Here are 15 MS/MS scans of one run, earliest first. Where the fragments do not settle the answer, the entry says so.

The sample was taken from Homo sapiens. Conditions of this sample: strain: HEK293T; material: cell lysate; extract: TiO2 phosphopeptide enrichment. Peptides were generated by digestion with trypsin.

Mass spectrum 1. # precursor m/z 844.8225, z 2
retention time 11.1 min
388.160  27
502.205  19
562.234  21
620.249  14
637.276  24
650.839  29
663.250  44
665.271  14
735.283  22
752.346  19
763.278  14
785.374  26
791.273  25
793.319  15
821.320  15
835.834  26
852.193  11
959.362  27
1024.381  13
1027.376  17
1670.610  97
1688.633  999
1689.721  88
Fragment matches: 1688.63 precursor, 637.28 a6, 502.21 b5, 752.35 y7-H3PO4, 821.32 b8-H2O, 763.28 y6, 665.27 b6, 1024.38 y9
Call: YGGSHYSSSGYS(ph)NSR
Estimated probability: 25%
Other contenders: YGGSHYSSSGYSNS(ph)R, probability 25%; YGGSHYSSSGY(ph)SNSR, probability 15%; YGGSHYSSS(ph)GYSNSR, probability 10%
Positional isomers that this scan does not fully resolve.

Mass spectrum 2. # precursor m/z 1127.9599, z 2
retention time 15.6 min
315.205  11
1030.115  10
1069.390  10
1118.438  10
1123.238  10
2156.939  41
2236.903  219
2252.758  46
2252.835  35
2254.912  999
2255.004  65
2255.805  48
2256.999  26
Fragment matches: -
Call: unassigned

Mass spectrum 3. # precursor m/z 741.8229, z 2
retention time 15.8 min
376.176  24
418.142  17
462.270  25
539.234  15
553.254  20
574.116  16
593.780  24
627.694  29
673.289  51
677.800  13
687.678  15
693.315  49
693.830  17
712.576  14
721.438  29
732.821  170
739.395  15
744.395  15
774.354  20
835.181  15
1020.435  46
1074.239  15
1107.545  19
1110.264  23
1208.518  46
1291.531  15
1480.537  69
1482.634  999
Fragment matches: 1482.63 precursor, 732.82 precursor-H2O++, 673.29 y11++, 1020.44 y8, 1208.52 y10, 376.18 b3
Call: HHTSSVY(ph)SISER
Estimated probability: 80%
Other contenders: -

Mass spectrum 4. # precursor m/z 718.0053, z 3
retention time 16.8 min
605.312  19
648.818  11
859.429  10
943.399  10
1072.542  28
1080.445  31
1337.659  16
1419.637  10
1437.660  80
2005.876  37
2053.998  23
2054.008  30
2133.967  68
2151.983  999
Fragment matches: 2151.98 precursor, 2005.88 b18, 1080.45 y8, 1072.54 b11, 605.31 b12++, 648.82 b13++, 859.43 b8, 943.40 y7
Call: RTSSAQVEGGVHSLHSY(ph)EK
Estimated probability: 75%
Other contenders: RTSSAQVEGGVHSLHS(ph)YEK, probability 15%
Positional isomers that this scan does not fully resolve.

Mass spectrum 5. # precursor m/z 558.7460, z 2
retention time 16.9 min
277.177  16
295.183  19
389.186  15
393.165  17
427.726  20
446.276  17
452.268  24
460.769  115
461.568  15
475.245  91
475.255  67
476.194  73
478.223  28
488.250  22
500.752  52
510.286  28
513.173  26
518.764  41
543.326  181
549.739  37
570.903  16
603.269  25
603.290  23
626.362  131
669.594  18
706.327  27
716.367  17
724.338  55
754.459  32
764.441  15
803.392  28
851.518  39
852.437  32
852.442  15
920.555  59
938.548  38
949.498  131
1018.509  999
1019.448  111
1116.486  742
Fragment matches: 1116.49 precursor, 543.33 y5, 626.36 y6-H3PO4, 949.50 y8, 475.25 y8++, 476.19 b4-H3PO4, 724.34 y6, 851.52 y8-H3PO4, 549.74 precursor-H2O++, 852.44 y7, 754.46 y7-H3PO4, 706.33 y6-H2O, 446.28 y4
Call: S(ph)PKT(ph)PTGLR
Estimated probability: 99%
Other contenders: -
Modifications: phosphorylation on S1 and phosphorylation on T4

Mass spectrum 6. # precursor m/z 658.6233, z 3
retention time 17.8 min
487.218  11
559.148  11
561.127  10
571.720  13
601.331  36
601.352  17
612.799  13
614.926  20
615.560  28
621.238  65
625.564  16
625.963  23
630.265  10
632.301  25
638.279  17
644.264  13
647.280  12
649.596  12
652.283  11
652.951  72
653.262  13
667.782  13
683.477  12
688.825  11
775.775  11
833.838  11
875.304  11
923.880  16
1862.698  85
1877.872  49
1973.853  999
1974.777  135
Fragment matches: 1973.85 precursor, 652.95 precursor-NH3+++, 601.33 y5, 625.96 precursor-H3PO4+++, 638.28 b10-H3PO4++
Call: KVY(ph)QYSNSRS(ph)PSLER
Estimated probability: 20%
Other contenders: KVYQY(ph)SNSRS(ph)PSLER, probability 15%
Positional isomers that this scan does not fully resolve.

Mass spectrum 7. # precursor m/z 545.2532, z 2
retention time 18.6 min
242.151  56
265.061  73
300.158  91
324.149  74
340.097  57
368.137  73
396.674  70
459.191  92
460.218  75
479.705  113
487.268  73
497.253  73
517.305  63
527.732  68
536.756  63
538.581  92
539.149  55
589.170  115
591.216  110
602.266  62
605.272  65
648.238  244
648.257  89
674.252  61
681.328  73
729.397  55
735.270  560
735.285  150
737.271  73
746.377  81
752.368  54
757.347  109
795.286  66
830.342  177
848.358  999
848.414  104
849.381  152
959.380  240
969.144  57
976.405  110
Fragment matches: 848.36 y7, 735.27 y6, 648.24 y5, 959.38 y8-NH3, 830.34 y7-H2O, 479.71 y8-H2O++, 976.41 y8, 591.22 y4, 368.14 y6++, 242.15 b2
Call: IQISGSNY(ph)K
Estimated probability: 99%
Other contenders: -
Modifications: phosphorylation on Y8

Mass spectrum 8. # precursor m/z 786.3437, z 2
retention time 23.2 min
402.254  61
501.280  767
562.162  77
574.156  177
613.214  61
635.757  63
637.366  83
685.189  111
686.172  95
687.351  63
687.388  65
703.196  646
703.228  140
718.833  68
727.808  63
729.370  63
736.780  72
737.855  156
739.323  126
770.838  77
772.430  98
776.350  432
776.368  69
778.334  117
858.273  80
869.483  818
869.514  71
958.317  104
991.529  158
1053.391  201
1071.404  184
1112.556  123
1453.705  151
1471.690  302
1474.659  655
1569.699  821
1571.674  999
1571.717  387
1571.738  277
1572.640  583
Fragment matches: 1571.67 precursor, 869.48 y9, 501.28 y5, 703.20 b5, 1053.39 b9-H2O, 1071.40 b9, 574.16 b4, 685.19 b5-H2O, 958.32 b8, 772.43 y8, 686.17 b5-NH3
Call: TDY(ph)NEPGTIPSAAR
Estimated probability: 90%
Other contenders: -
Modifications: phosphorylation on Y3

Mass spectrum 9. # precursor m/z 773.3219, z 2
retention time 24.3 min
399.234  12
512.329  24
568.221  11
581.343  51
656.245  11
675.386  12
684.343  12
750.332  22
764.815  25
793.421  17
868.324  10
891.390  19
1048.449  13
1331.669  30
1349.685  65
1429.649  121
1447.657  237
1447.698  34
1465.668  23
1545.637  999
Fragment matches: 1545.64 precursor, 581.34 b5-H3PO4, 764.82 precursor-NH3++, 512.33 b4, 891.39 b7, 793.42 b7-H3PO4, 399.23 b3, 568.22 y4
Call: RLEIS(ph)PDSS(ph)PER
Estimated probability: 80%
Other contenders: RLEIS(ph)PDS(ph)SPER, probability 10%
Positional isomers that this scan does not fully resolve.

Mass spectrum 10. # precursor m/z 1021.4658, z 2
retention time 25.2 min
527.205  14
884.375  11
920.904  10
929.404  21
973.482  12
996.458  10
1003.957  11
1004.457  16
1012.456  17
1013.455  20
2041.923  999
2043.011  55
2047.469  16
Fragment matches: 2041.92 precursor, 929.40 y17++, 1012.46 precursor-H2O++, 527.21 y3, 920.90 y17-NH3++, 996.46 y7
Call: AIGSASEGAQSSLQEVY(ph)HK
Estimated probability: 60%
Other contenders: -

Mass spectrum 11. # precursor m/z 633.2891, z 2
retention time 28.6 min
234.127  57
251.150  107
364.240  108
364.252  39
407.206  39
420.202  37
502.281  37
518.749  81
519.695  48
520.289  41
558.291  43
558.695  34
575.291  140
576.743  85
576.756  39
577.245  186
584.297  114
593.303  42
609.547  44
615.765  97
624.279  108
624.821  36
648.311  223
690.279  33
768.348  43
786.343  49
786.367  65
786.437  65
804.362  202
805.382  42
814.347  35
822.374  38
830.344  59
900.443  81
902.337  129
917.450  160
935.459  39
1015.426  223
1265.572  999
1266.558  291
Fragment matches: 1265.57 precursor, 648.31 y5, 1015.43 y8, 804.36 y7-H3PO4, 917.45 y8-H3PO4, 902.34 y7, 584.30 precursor-H3PO4++, 624.28 precursor-H2O++, 251.15 b2, 576.74 y9++, 830.34 b7, 520.29 b5-H3PO4
Call: LHLSS(ph)PDNFR
Estimated probability: 95%
Other contenders: LHLS(ph)SPDNFR, probability 5%
Positional isomers that this scan does not fully resolve.
Modifications: phosphorylation on S5

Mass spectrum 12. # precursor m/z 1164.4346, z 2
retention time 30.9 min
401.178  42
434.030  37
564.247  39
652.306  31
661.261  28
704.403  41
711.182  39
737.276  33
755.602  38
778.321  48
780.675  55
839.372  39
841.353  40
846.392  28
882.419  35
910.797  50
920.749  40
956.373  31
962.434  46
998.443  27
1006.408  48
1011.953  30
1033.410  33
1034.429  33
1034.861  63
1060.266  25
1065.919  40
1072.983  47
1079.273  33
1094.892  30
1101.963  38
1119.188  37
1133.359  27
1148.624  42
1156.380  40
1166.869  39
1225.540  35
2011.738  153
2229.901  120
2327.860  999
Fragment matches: 2327.86 precursor, 401.18 b3, 1065.92 y18-H3PO4++, 841.35 b6, 564.25 b4, 956.37 b7, 661.26 b5-NH3, 846.39 y8
Call: VWDYNYDDES(ph)DSDTEAAPR
Estimated probability: 75%
Other contenders: VWDYNYDDESDS(ph)DTEAAPR, probability 5%
Positional isomers that this scan does not fully resolve.

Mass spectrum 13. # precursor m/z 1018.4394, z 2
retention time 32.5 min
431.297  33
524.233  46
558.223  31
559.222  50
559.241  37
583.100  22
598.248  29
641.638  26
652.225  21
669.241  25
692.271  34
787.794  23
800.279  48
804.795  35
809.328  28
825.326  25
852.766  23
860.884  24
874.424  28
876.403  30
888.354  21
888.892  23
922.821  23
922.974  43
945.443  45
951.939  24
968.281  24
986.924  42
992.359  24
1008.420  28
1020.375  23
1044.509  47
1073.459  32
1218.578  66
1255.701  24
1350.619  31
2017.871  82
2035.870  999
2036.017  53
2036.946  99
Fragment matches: 2035.87 precursor, 1218.58 y11, 800.28 b7-H2O, 1044.51 y9, 945.44 y8, 558.22 b5, 874.42 y7, 669.24 b6-H2O, 860.88 y15++, 992.36 b9
Call: EDANQEMSSVAY(ph)SNLAVK
Estimated probability: 55%
Other contenders: EDANQEMSSVAYS(ph)NLAVK, probability 35%
Positional isomers that this scan does not fully resolve.

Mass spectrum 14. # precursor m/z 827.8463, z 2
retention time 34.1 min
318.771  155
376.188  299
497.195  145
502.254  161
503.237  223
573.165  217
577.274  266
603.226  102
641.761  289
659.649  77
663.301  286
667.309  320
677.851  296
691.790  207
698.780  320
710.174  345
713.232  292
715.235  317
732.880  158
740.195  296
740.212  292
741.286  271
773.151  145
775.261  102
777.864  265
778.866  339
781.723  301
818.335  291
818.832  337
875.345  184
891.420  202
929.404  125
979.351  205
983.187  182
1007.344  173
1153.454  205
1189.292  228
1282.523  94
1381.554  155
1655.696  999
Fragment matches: 778.87 precursor-H3PO4++, 818.83 precursor-H2O++, 667.31 y5, 641.76 y10++, 1153.45 y9, 1381.55 y11, 1282.52 y10
Call: C(cam)LVETY(ph)AASFEER
Estimated probability: 85%
Other contenders: -
Modifications: carbamidomethylation on C1 and phosphorylation on Y6

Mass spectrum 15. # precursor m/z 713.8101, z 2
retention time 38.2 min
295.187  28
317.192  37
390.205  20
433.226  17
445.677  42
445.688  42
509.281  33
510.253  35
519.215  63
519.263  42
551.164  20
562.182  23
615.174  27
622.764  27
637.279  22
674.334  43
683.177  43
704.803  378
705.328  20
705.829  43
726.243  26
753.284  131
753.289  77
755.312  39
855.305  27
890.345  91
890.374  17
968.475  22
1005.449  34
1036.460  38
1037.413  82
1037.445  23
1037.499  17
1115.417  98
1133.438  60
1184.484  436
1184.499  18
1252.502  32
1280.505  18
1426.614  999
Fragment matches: 1426.61 precursor, 1184.48 y8, 704.80 precursor-H2O++, 753.28 y5, 1115.42 b8-H2O, 890.35 y6, 1037.41 y7, 519.22 y7++, 1133.44 b8, 674.33 b5, 445.68 y6++, 519.26 b4-H2O, 510.25 y4, 390.21 b3, 1280.51 b9
Call: EIFFHY(ph)SEFK
Estimated probability: 99%
Other contenders: -
Modifications: phosphorylation on Y6